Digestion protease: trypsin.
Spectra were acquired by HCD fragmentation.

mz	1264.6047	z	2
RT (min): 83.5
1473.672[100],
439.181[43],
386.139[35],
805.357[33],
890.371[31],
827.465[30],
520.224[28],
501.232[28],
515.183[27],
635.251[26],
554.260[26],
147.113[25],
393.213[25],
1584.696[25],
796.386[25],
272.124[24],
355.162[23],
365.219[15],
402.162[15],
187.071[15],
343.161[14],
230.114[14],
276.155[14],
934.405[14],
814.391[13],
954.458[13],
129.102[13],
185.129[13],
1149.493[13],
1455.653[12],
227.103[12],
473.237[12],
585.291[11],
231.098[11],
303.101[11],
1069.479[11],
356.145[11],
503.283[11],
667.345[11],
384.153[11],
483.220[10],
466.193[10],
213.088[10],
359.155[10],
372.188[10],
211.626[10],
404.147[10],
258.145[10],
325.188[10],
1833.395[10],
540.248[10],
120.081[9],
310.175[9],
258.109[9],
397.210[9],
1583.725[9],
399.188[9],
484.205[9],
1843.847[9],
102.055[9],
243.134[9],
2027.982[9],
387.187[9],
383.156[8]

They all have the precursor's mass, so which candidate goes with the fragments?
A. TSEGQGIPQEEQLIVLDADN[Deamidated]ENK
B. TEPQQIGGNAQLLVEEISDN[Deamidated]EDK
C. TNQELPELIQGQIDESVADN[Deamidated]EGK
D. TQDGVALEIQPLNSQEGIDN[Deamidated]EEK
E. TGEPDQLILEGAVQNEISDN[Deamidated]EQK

D fits best.

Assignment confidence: very high, 99%
Identified fragments: immonium E 102.055, y1-H2O 129.102, y1 147.113, internal AL 185.129, internal EG 187.071, b2-NH3 213.088, b2 230.114, internal LE 243.134, internal QE 258.109, y2-H2O 258.145, internal DGV 272.124, y2 276.155, internal PLN 325.188, internal DGVA 343.161, b4-H2O 384.153, y3-H2O 387.187, b4 402.162, a5 473.237, b5-H2O 483.220, b5-NH3 484.205, b5 501.232, y4 520.224, b6-H2O 554.260, y5 635.251, b7-H2O 667.345, b8-H2O 796.386, y7 805.357, b8 814.391, y8 934.405, y10 1149.493, y13-H2O 1455.653, y13 1473.672, y14-H2O 1583.725, y14-NH3 1584.696, y16 1843.847, y18 2027.982